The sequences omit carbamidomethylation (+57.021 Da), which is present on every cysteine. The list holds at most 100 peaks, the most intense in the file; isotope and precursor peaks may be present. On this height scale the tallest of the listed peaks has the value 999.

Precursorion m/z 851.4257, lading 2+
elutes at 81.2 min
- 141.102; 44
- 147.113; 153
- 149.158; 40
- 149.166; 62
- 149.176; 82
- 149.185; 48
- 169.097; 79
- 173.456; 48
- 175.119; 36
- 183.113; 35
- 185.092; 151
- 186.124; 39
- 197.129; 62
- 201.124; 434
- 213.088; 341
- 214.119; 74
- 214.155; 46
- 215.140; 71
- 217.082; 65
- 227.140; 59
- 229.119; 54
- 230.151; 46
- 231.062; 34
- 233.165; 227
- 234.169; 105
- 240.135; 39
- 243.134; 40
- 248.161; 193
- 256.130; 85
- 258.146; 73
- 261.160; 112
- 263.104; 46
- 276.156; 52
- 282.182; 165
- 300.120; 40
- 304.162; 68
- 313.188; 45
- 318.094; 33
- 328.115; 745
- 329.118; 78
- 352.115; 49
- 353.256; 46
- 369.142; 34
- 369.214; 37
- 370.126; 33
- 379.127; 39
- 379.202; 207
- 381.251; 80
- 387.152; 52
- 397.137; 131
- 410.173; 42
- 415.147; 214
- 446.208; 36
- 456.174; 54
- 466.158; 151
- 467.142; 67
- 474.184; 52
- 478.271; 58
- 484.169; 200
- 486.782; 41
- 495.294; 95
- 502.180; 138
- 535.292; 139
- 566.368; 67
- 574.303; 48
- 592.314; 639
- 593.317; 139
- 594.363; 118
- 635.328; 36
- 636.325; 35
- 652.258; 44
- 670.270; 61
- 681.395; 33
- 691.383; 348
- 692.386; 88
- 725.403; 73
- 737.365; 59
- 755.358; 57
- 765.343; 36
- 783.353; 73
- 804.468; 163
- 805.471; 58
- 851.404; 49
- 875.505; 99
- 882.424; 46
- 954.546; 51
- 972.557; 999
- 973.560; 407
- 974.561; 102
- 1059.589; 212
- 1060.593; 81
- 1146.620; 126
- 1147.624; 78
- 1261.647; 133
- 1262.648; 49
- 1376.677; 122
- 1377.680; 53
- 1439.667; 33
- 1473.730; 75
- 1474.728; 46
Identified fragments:
* 141.102 = PA-CO internal
* 147.113 = y1
* 169.097 = PA internal
* 185.092 = SP internal
* 201.124 = a2
* 213.088 = PD internal
* 214.119 = VGG internal
* 229.119 = b2
* 230.151 = y2-H2O
* 231.062 = DD internal
* 248.161 = y2
* 256.130 = SPA internal
* 282.182 = PAL internal
* 313.188 = VGGV internal
* 318.094 = DDS internal
* 328.115 = PDD internal
* 329.118 = PDD internal+i
* 369.214 = SPAL internal
* 379.202 = y3
* 381.251 = PALV internal
* 387.152 = DSSP internal
* 415.147 = PDDS internal
* 478.271 = y4
* 486.782 = y10^2
* 495.294 = PALVGG internal
* 502.180 = PDDSS internal
* 535.292 = y5
* 574.303 = y6-H2O
* 592.314 = y6
* 593.317 = y6+i
* 691.383 = y7
* 692.386 = y7+i
* 737.365 = y15^2
* 804.468 = y8
* 805.471 = y8+i
* 875.505 = y9
* 954.546 = y10-H2O
* 972.557 = y10
* 973.560 = y10+i
* 974.561 = y10+2i
* 1059.589 = y11
* 1060.593 = y11+i
* 1146.620 = y12
* 1147.624 = y12+i
* 1261.647 = y13
* 1262.648 = y13+i
* 1376.677 = y14
* 1377.680 = y14+i
* 1473.730 = y15
* 1474.728 = y15+i
Suggested sequence: DLPDDSSPALVGGVMTK [99%]
Elemental formula: C72H120N18O27S
Monoisotopic mass: 1700.8291 Da
Precursor mass error: +4.5 ppm
Share of listed intensity explained: 72%
Measured neutral mass: 1700.837 Da

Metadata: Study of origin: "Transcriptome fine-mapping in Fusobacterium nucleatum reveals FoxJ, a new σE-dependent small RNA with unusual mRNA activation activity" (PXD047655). The sample analysed here came from Fusobacterium nucleatum subsp. nucleatum ATCC 23726. For digestion, trypsin was used. Peptides were fragmented with HCD and the spectra were recorded on Orbitrap Fusion.